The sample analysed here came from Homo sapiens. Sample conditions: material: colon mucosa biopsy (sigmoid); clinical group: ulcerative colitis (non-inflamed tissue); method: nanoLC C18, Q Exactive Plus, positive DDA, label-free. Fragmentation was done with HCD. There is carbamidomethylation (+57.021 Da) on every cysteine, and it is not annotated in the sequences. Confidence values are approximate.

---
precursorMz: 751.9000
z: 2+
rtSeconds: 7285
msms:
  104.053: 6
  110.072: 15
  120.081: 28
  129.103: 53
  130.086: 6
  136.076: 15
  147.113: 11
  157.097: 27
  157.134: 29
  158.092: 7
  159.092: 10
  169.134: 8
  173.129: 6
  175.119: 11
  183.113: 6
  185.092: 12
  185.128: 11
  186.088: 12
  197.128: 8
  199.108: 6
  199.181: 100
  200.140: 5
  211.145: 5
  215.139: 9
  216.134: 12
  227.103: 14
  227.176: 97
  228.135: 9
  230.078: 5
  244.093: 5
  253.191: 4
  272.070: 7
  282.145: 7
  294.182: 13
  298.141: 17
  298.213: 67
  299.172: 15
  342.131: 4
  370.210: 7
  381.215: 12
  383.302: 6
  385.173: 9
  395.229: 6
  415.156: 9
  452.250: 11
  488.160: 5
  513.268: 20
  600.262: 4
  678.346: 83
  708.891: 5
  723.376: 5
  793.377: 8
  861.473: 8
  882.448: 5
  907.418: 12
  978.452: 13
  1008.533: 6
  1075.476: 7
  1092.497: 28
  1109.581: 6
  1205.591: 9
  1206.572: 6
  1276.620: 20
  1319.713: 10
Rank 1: LIAINANDPEASKF, probability 0.99
Modifications: none
Theoretical neutral mass: 1501.7777 Da
Precursor mass error: +5.2 ppm
Share of listed intensity explained: 70%
Bond coverage: 10 of 13
Source protein: Inorganic pyrophosphatase 2, mitochondrial (PPA2, Q9H2U2)
Residues: 204-217
Species: Homo sapiens
Residues whose order the peaks leave open: P9-E10, K13-F14
Interpreted peaks: 294.182 = y2; 381.215 = y3; 452.250 = y4; 678.346 = y6; 793.377 = y7; 907.418 = y8; 978.452 = y9; 1092.497 = y10; 1205.591 = y11; 1276.620 = y12; 227.176 = b2; 298.213 = b3; 1075.476 = y10-NH3; 199.181 = a2; 157.134 = internal IA-CO; 158.092 = internal NA-CO; 185.128 = internal IA; 186.088 = internal NA; 199.108 = internal PE-CO; 200.140 = internal IN-CO; 216.134 = internal SK; 227.103 = internal PE; 228.135 = internal IN; 230.078 = internal ND; 298.141 = internal PEA; 299.172 = internal AIN; 342.131 = internal DPE; 370.210 = internal AINA; 385.173 = internal PEAS; 415.156 = internal NAND; 513.268 = internal PEASK; 120.081 = immonium F